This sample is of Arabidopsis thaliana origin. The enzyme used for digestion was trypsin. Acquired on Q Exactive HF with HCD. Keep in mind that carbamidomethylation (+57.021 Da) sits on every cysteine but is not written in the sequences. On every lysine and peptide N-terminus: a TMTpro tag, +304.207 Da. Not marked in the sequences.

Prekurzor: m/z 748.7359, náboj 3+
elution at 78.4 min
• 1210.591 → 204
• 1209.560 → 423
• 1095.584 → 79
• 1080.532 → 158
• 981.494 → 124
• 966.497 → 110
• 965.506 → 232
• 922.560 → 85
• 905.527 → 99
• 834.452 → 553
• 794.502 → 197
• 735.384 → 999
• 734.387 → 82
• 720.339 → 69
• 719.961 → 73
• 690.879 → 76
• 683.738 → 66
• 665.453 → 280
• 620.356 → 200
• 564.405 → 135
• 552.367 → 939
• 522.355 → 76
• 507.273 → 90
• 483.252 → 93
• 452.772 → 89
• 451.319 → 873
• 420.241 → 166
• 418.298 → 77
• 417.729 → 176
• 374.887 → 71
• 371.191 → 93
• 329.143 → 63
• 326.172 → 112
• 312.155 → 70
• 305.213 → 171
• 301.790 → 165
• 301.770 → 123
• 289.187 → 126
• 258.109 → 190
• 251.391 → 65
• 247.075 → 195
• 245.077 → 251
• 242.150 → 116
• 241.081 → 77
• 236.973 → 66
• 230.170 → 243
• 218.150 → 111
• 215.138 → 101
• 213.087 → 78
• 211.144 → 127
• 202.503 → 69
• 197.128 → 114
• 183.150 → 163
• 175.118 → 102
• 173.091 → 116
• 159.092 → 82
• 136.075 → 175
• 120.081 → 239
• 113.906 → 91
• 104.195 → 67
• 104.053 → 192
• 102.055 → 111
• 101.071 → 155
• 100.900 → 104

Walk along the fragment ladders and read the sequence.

The precursor at m/z 748.7359, charge 3+, has a neutral mass of 2243.186 Da.

y series read C-terminus first; origin at water plus a proton (19.018):
y1 451.319: +432.301 = K(+304.21)
y2 552.367: +101.048 = T
y3 665.453: +113.086 = L/I
y4 794.502: +129.049 = E
y5 922.560: +128.058 = Q
From the end of the y ladder to the whole peptide (MH+): 1321.63 = an unread stretch

Here is the b series, read from the N-terminus and starting from a proton (1.007):
b1 420.241: +419.234 = D with the terminal +304.21
b2 507.273: +87.032 = S
b3 620.356: +113.083 = L/I
b4 735.384: +115.028 = D
b5 834.452: +99.068 = V
b ion 1209.560: +375.108 = an unread stretch

The complement of y 922.560 lies 113.08 from b 1209.560: L/I

Sequence with mass gaps: DSLDV[375.108 Da]LQELTK. Read L as L or I.

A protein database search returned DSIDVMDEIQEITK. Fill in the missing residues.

MDE weighs 375.110, for the gap of 375.108.
Calculated mass 2243.185 Da; observed 2243.186 Da.

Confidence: secure
Explained peaks:
| m/z | ion |
|---|---|
| 101.071 | imm. Q |
| 102.055 | imm. E |
| 104.053 | imm. M |
| 197.128 | int(IT-H2O) |
| 215.138 | int(IT) |
| 242.150 | int(IQ) |
| 245.077 | int(DE) |
| 247.075 | int(MD) |
| 258.109 | int(QE) |
| 305.213 | whole tag |
| 371.191 | int(EIQ) |
| 420.241 | b1 |
| 451.319 | y1 |
| 452.772 | y5-H2O²⁺ |
| 507.273 | b2 |
| 552.367 | y2 |
| 620.356 | b3 |
| 665.453 | y3 |
| 735.384 | b4 |
| 794.502 | y4 |
| 834.452 | b5 |
| 905.527 | y5-NH3 |
| 922.560 | y5 |
| 1209.560 | b8 |